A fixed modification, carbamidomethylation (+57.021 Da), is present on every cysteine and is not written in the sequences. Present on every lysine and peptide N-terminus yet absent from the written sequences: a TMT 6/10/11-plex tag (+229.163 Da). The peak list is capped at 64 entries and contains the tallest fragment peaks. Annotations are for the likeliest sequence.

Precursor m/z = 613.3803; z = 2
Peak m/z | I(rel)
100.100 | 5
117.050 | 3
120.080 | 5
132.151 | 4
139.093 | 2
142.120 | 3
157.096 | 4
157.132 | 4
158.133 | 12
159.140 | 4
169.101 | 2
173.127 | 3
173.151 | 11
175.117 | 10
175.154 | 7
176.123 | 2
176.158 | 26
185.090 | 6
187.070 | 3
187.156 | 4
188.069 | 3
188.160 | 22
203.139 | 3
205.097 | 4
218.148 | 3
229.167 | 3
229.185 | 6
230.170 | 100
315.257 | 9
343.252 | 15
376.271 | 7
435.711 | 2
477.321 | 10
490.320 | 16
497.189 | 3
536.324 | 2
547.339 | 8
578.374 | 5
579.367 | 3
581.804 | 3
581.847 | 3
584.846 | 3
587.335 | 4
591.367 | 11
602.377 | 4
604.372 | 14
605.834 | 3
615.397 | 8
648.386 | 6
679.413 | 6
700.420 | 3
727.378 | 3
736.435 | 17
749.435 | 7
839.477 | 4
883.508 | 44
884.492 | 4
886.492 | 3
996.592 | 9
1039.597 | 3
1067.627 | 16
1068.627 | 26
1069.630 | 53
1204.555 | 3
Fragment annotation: 230.170 = cleaved tag, 883.508 = y6+, 736.435 = y5+, 490.320 = b2+, 343.252 = b1+, 604.372 = prec-H2O++, 477.321 = y2+, 315.257 = a1+, 547.339 = b3+, 749.435 = b5+, 376.271 = y1+, 648.386 = b4+, 679.413 = y4+, 120.080 = immonium F
Call: IFGTTTK, 0.98
Elemental formula: C51[13C]8H98N10[15N]2O15 | Precursor error: -1.9 ppm | Explained intensity: 44% | Bonds covered: 6 of 6 | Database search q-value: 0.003 | Neutral mass: 1224.746 Da | Order taken from the database: none

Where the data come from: The sample: organism: Haematococcus pluvialis; material: extracellular vesicles from culture medium; treatment: high light (350 µmol/m2/s) and sodium acetate (45 mM) stress; extract: exosome protein extraction kit, tryptic peptides; method: TMT labelling, HPLC fractionation, LC-MS/MS. Peptides were produced with trypsin as the protease.